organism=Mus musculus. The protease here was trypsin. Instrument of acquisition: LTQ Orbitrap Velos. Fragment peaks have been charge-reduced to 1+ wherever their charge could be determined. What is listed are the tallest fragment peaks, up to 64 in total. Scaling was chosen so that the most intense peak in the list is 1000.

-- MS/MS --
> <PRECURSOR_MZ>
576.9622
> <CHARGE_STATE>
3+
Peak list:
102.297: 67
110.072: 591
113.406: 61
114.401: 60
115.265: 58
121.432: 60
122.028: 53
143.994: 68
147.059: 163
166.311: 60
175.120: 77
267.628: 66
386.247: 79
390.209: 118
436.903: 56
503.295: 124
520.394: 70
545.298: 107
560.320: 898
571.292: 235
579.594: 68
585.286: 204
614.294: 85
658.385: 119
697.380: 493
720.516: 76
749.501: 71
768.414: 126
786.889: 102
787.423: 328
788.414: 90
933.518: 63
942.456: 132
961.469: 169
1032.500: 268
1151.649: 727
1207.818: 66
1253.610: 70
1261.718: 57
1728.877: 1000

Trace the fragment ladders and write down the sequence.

The precursor at m/z 576.9622 with charge 3+ has a neutral mass of 1727.865 Da.

y ladder, read from the C-terminal end, beginning with water plus a proton (19.018):
y1 175.120: +156.102 = R
y? 390.209: +215.089 = maybe N + T, or Q + S; order not shown
y? 503.295: +113.086 = L/I
y? 560.320: +57.025 = G
y? 697.380: +137.060 = H
y? 768.414: +71.034 = A
y? 942.456: +174.042 = C(+71.04)
Last y ion to MH+: 786.42 = a gap, not read here

In the b series, reading runs from the N-terminus and begins at a proton (1.007):
b2 545.298: +544.291 = maybe E + W, after taking off the terminal +229.16; order not shown
b3 658.385: +113.087 = L/I
b4 787.423: +129.038 = E
b5 961.469: +174.046 = C(+71.04)
b6 1032.500: +71.031 = A

That gives [544.291]LEC[Propionamide]AHGL[215.089]R; these steps do not settle the rest. L is written for L/I.

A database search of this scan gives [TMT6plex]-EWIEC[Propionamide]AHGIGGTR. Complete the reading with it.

Gap 544.291 -> [TMT6plex]-EW (544.285)
Gap 215.089 -> GGT (215.091)
Whole peptide: calculated 1727.862 Da, measured 1727.865.

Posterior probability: 99%
Marked peaks: p = 1728.88, y_6 = 560.32, immonium H = 110.07, y_7 = 697.38, b_4 = 787.42, b_6 = 1032.50, p-NH3^3 = 571.29, b_7^2 = 585.29, b_5 = 961.47, y_9 = 942.46, y_8 = 768.41, y_5 = 503.30, b_3 = 658.39, y_4 = 390.21, b_2 = 545.30, y_1 = 175.12